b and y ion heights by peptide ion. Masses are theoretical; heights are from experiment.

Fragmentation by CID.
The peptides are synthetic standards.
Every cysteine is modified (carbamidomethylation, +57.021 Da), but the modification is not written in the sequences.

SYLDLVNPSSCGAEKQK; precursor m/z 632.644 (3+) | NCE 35
[251.10, 14] <b2>
[275.17, 1] <y2>
[302.18, 1] <y5++>
[330.69, 1] <y6++>
[364.19, 6] <b3>
[403.27, 2] <y3>
[410.70, 1] <y7++>
[454.22, 1] <y8++>
[479.21, 4] <b4>
[497.73, 1] <y9++>
[546.26, 4] <y10++>
[592.30, 9] <b5>
[603.28, 15] <y11++>
[603.35, 15] <y5>
[652.82, 33] <y12++>
[691.37, 5] <b6>
[709.36, 12] <y13++>
[766.87, 56] <y14++>
[805.41, 1] <b7>
[811.38, 1] <b15++>
[820.40, 1] <y7>
[823.41, 100] <y15++>
[875.41, 1] <b16++>
[902.46, 1] <b8>
[907.43, 1] <y8>
[989.49, 1] <b9>
[994.46, 1] <y9>
[1076.53, 1] <b10>
[1091.52, 1] <y10>
[1205.56, 1] <y11>
[1493.66, 1] <b14>

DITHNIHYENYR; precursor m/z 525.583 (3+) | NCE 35
[175.12, 1] <y1>
[229.12, 5] <b2>
[234.12, 1] <b4++>
[291.14, 1] <y4++>
[330.17, 2] <b3>
[338.18, 2] <y2>
[372.67, 5] <y5++>
[416.21, 32] <b7++>
[441.20, 10] <y6++>
[452.23, 9] <y3>
[467.22, 2] <b4>
[497.74, 12] <y7++>
[554.76, 14] <y8++>
[562.26, 3] <b9++>
[581.27, 22] <y4>
[619.28, 2] <b10++>
[623.29, 45] <y9++>
[673.82, 100] <y10++>
[694.35, 10] <b6>
[700.82, 1] <b11++>
[730.36, 1] <y11++>
[744.33, 34] <y5>
[831.41, 5] <b7>
[881.39, 5] <y6>
[994.47, 2] <y7>
[1108.52, 3] <y8>
[1123.52, 1] <b9>
[1237.56, 1] <b10>
[1245.58, 1] <y9>

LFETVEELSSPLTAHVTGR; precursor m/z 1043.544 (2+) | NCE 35
[333.19, 4] <y3>
[390.20, 1] <b3>
[432.26, 6] <y4>
[476.27, 1] <y9++>
[491.25, 2] <b4>
[563.30, 1] <y11++>
[569.32, 19] <y5>
[590.32, 3] <b5>
[640.35, 13] <y6>
[684.37, 2] <y13++>
[719.36, 4] <b6>
[741.40, 15] <y7>
[748.89, 2] <y14++>
[798.42, 4] <y15++>
[848.40, 14] <b7>
[854.48, 5] <y8>
[877.45, 2] <b16++>
[913.47, 11] <y17++>
[951.54, 100] <y9>
[956.49, 2] <b18++>
[961.49, 12] <b8>
[1038.57, 6] <y10>
[1048.52, 1] <b9>
[1125.60, 77] <y11>
[1135.55, 2] <b10>
[1232.60, 1] <b11>
[1238.69, 32] <y12>
[1345.69, 1] <b12>
[1367.73, 19] <y13>
[1446.74, 1] <b13>
[1496.77, 23] <y14>
[1517.77, 1] <b14>
[1595.84, 3] <y15>
[1654.83, 6] <b15>
[1696.89, 1] <y16>
[1753.90, 7] <b16>
[1825.93, 1] <y17>
[1854.95, 2] <b17>
[1911.97, 2] <b18>

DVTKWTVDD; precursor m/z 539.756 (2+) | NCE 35
[215.10, 32] <b2>
[249.07, 47] <y2>
[315.67, 1] <b5++>
[316.15, 10] <b3>
[348.14, 16] <y3>
[366.19, 1] <b6++>
[382.18, 1] <y6++>
[432.71, 5] <y7++>
[444.25, 11] <b4>
[449.19, 10] <y4>
[473.24, 19] <b8++>
[482.24, 3] <y8++>
[630.32, 11] <b5>
[635.27, 23] <y5>
[731.37, 36] <b6>
[763.36, 15] <y6>
[830.44, 80] <b7>
[864.41, 100] <y7>
[945.47, 16] <b8>
[963.48, 1] <y8>

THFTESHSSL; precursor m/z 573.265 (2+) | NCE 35
[219.13, 3] <y2>
[239.11, 68] <b2>
[306.17, 4] <y3>
[330.15, 1] <y6++>
[352.16, 1] <b6++>
[386.18, 32] <b3>
[420.69, 21] <b7++>
[443.22, 6] <y4>
[454.21, 1] <y8++>
[464.20, 47] <b8++>
[487.23, 4] <b4>
[507.72, 36] <b9++>
[522.74, 17] <y9++>
[530.26, 17] <y5>
[616.27, 13] <b5>
[659.30, 6] <y6>
[703.30, 5] <b6>
[760.35, 33] <y7>
[840.36, 11] <b7>
[907.42, 100] <y8>
[927.40, 4] <b8>
[1014.43, 1] <b9>
[1044.47, 1] <y9>

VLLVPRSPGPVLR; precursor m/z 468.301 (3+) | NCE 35
[144.61, 1] <y2++>
[175.12, 1] <y1>
[213.16, 45] <b2>
[242.67, 1] <y4++>
[288.20, 1] <y2>
[319.70, 1] <y6++>
[326.24, 22] <b3>
[339.74, 1] <b6++>
[363.22, 1] <y7++>
[383.25, 1] <b7++>
[387.27, 1] <y3>
[425.31, 29] <b4>
[431.78, 1] <b8++>
[460.29, 1] <b9++>
[484.32, 1] <y4>
[489.80, 100] <y9++>
[508.82, 1] <b10++>
[522.36, 1] <b5>
[539.33, 37] <y10++>
[541.35, 1] <y5>
[558.35, 1] <b11++>
[614.89, 1] <b12++>
[638.40, 1] <y6>
[652.41, 11] <y12++>
[678.47, 1] <b6>
[725.43, 1] <y7>
[765.50, 1] <b7>
[881.53, 1] <y8>
[919.57, 1] <b9>
[1016.63, 1] <b10>